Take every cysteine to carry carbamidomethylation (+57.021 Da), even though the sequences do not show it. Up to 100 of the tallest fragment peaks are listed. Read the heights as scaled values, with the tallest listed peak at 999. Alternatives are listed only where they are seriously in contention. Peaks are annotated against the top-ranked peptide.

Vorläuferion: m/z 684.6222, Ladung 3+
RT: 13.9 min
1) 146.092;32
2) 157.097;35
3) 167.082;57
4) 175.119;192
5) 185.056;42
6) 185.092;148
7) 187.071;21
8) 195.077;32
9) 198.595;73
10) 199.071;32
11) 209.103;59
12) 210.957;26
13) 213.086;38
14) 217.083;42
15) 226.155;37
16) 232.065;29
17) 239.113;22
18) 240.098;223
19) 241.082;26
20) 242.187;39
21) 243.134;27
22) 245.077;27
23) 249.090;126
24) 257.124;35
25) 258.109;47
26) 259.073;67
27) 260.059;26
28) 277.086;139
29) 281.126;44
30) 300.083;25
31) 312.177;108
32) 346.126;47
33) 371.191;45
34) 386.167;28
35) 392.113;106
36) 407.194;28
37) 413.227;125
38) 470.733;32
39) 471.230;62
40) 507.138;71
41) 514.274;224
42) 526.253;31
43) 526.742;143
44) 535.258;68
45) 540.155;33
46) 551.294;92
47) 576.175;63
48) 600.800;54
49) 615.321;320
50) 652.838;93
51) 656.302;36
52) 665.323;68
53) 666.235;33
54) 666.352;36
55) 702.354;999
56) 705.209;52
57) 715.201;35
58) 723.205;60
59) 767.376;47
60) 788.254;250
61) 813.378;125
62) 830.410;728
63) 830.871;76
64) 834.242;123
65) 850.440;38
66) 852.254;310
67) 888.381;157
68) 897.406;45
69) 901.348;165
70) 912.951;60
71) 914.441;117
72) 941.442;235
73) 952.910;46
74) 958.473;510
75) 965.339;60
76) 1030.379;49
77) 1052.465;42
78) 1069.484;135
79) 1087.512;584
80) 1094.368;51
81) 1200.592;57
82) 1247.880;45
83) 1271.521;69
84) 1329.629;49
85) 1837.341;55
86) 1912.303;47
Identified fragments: {"y(1) +R": 175.119, "y(2) +H": 312.177, "y(3) +T": 413.227, "y(4) +T": 514.274, "y(5) +T": 615.321, "y(6) +S": 702.354, "y(7) +Q": 830.410, "y(8) +Q": 958.473, "y(9) +E": 1087.512, "y(10) +I": 1200.592, "y(10)(2+)": 600.800, "y(11) +E": 1329.629, "y(11)(2+)": 665.323, "y(14)(2+) +DSE": 830.871, "y(15)(2+) +D": 888.381, "y(16)(2+) +E": 952.910, "b(2) +M[+15.9949]E": 277.086, "b(3) +D": 392.113, "b(4) +D": 507.138, "b(6) +SE": 723.205, "b(7) +E": 852.254, "b(8) +I": 965.339, "b(9) +E": 1094.368, "y(7)-NH3": 813.378, "y(7)-NH3(2+)": 407.194, "y(8)-NH3": 941.442, "y(8)-H2O(2+)": 470.733, "y(8)-NH3(2+)": 471.230, "y(9)-H2O": 1069.484, "y(9)-H2O(2+)": 535.258, "b(2)-CH4SO": 213.086, "b(2)-H2O": 259.073, "b(6)-H2O": 705.209, "b(7)-CH4SO": 788.254, "b(7)-H2O": 834.242, "b(9)-CH4SO": 1030.379, "a(2)": 249.090, "int(SE-H2O)": 199.071, "int(SE)": 217.083, "int(TH)": 239.113, "int(EQ-H2O)": 240.098, "int(EI)": 243.134, "int(ED)": 245.077, "int(QQ)": 257.124, "int(EQ)": 258.109, "int(SEE)": 346.126, "int(IEQ)": 371.191, "int(EQQ)": 386.167}
Putative peptide: M[+15.9949]EDDSEEIEQQSTTTHR [near certain]
PTMs: oxidation on M1
Mass error: +3.0 ppm
Matched intensity: 77%
Backbone bonds with an ion: 15 of 16
Taxon: Sordaria macrospora
Stretches of unproven order: S5-E6

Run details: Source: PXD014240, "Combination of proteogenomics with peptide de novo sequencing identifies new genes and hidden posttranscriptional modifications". Biological source: Sordaria macrospora. The sample: strain: R19027 (wild type); genotype: wild type; genome: PRJNA391581; material: mycelium; time: 7 days; medium: BMM liquid medium; method: trypsin digestion, pH 8. Digestion was done with trypsin.